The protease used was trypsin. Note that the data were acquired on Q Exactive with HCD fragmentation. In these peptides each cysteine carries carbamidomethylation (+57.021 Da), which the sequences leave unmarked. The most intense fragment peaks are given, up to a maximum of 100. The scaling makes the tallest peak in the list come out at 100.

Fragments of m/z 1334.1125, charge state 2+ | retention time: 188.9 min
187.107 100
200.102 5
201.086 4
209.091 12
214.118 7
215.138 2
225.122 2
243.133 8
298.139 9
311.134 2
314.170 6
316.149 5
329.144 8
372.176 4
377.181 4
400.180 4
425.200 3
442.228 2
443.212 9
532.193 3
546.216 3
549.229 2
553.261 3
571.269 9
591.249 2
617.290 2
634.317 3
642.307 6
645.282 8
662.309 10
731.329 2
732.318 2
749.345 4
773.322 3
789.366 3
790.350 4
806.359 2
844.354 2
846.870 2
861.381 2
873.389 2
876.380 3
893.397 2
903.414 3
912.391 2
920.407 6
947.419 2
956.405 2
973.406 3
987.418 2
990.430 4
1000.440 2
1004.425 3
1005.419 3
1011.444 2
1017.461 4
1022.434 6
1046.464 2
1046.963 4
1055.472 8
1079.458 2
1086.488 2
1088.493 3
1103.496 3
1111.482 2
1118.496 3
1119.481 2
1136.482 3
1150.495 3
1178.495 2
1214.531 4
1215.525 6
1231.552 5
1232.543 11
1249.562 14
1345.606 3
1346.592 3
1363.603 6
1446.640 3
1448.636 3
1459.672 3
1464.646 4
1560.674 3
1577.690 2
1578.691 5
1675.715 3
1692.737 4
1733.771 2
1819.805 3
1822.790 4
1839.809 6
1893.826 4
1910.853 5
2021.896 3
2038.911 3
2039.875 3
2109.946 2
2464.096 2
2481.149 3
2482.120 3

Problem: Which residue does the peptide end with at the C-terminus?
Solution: The residue is alanine (A).

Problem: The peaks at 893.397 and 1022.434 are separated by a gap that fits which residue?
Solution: Spacing 129.037 -> glutamate (E), residue mass 129.043.

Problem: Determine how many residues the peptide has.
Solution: The peptide has 26 residues.

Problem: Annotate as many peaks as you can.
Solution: y2 +PA (187.107); y3 +E (316.149); b2 +VN (214.118); b3 +Y (377.181); b5 +N[+0.9840]G (549.229); b6 +I (662.309); b7 +S (749.345); b8 +G (806.359); b9 +S (893.397); b10 +E (1022.434); b11 +G (1079.458); b12 +G (1136.482); b13 +I (1249.562); b14 +N (1363.603); b15 +T (1464.646); b16 +N (1578.691); b17 +N (1692.737); b18 +F (1839.809); b19 +A (1910.853); b20 +Q (2038.911); b21 +A (2109.946); y3-H2O (298.139); b6-NH3 (645.282); b7-H2O (731.329); b7-NH3 (732.318); b9-NH3 (876.380); b10-H2O (1004.425); b10-NH3 (1005.419); b13-H2O (1231.552); b13-NH3 (1232.543); b14-H2O (1345.606); b14-NH3 (1346.592); b15-H2O (1446.640); b16-H2O (1560.674); b17-NH3 (1675.715); b18-NH3 (1822.790); b19-NH3 (1893.826); b20-NH3 (2021.896); b24-NH3 (2464.096); a6 (634.317); internal AQ (200.102); internal AE (201.086); internal EL-CO (215.138); internal EL-H2O (225.122); internal EL (243.133); internal QAE-H2O (311.134); internal AEL (314.170); internal QAE (329.144); internal ELE (372.176); internal AQAE (400.180); internal QAEL (442.228); internal AELE (443.212)

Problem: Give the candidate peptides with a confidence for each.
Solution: VNYN[+0.9840]GISGSEGGINTNNFAQAELEPA, 0.90

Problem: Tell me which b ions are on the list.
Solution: b2, b3, b5, b6, b7, b8, b9, b10, b11, b12, b13, b14, b15, b16, b17, b18, b19, b20 and b21.

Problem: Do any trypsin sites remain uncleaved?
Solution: None present.

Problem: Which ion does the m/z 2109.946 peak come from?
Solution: The ion at m/z 2109.946 is b21, corresponding to the first 21 residues (VNYNGISGSEGGINTNNFAQA), charge 1+.